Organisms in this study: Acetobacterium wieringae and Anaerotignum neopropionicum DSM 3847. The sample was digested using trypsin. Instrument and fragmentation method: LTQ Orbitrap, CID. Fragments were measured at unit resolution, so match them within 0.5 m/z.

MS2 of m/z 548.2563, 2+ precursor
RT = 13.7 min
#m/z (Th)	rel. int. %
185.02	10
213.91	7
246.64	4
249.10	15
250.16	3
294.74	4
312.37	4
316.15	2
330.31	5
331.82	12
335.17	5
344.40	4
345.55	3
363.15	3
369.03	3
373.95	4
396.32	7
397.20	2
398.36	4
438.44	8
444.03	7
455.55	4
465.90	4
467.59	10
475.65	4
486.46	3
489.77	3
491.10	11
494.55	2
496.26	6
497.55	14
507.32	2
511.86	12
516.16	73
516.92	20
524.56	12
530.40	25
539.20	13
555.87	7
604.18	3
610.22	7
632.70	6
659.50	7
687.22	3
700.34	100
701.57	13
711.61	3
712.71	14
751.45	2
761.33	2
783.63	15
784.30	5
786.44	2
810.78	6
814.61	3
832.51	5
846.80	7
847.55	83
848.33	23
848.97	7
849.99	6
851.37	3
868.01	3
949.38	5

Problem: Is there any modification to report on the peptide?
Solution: Yes - oxidation on M2 and oxidation on M3.

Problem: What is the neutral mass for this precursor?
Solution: From (m/z − 1.00728) × 2 we get 1094.498 Da.

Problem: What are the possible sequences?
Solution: TM(ox)M(ox)PEEVVK
Assignment confidence: 98%

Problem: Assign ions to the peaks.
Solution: {"b_2": 249.10, "b_3": 396.32, "b_3 isotope": 397.20, "precursor-H2O++": 539.20, "b_5-H2O": 604.18, "y_6": 700.34, "b_6": 751.45, "b_7-H2O": 832.51, "y_7": 847.55, "b_8": 949.38}

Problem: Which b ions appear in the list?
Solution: b2, b3, b6 and b8.

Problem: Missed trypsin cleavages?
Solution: No missed sites.

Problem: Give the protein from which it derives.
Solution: Glyoxalase (LNN31_17695, A0ABY6HDL3, Acetobacterium wieringae), residues 143 to 151; the same sequence is also encoded elsewhere (other genes: 2).

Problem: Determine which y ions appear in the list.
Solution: y6 and y7.